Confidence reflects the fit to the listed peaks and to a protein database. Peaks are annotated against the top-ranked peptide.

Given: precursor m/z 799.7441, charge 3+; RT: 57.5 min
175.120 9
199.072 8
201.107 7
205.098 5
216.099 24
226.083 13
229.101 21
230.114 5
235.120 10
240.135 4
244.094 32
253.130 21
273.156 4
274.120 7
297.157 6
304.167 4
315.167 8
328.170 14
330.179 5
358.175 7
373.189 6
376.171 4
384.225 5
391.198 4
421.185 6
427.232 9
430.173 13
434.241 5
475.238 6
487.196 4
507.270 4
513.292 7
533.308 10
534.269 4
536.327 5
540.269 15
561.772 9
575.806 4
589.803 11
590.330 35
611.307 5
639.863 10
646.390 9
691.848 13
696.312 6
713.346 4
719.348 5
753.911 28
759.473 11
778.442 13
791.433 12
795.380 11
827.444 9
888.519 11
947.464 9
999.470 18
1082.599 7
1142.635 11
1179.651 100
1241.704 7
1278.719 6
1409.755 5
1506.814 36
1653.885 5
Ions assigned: 175.120 (y(1)); 533.308 (y(5)); 646.390 (y(6)); 759.473 (y(7)); 888.519 (y(8)); 513.292 (y(9)(2+)); 1082.599 (y(10)); 1179.651 (y(11)); 590.330 (y(11)(2+)); 1278.719 (y(12)); 639.863 (y(12)(2+)); 1409.755 (y(13)); 1506.814 (y(14)); 753.911 (y(14)(2+)); 1653.885 (y(15)); 827.444 (y(15)(2+)); 244.094 (b(2)); 430.173 (b(3)); 487.196 (b(4)); 226.083 (b(2)-18); 216.099 (a(2)); 201.107 (int. PM-28); 229.101 (int. PM); 315.167 (int. GGSL); 328.170 (int. PMV); 376.171 (int. FPM); 421.185 (int. PGHE); 475.238 (int. FPMV); 534.269 (int. PGHEI)
Candidate peptides:
1. NEWGGSLFPMVPGHEIIGTVTR (99%)
PTMs: none | Elemental formula: C108H165N29O31S | Theoretical neutral mass: 2396.1947 Da | Mass error: +6.6 ppm | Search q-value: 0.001 | From protein: Alcohol dehydrogenase, NADP-dependent (adhC, A0A0S4KQ73) | Precursor neutral mass: 2396.210 Da

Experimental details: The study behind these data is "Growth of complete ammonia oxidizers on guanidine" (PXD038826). The sample was sourced from Candidatus Nitrospira inopinata. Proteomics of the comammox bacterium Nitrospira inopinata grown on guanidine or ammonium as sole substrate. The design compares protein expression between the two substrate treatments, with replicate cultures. The digest was prepared with trypsin. Instrument used: Q Exactive HF. Fragmentation used: HCD.